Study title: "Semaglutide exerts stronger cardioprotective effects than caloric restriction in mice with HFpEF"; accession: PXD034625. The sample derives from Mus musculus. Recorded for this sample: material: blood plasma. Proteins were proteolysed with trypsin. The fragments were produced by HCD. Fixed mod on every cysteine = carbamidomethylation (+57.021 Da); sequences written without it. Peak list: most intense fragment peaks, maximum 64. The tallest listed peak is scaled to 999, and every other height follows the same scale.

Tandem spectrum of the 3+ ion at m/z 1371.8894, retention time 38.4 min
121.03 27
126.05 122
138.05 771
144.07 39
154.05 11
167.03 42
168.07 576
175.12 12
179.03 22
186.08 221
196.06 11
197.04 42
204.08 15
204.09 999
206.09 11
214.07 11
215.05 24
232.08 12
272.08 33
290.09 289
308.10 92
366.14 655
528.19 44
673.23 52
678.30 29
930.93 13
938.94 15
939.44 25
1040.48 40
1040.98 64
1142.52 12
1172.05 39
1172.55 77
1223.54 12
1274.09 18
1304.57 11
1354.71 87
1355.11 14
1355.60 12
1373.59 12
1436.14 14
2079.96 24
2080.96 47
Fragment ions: nothing assigned
Top candidate: unknown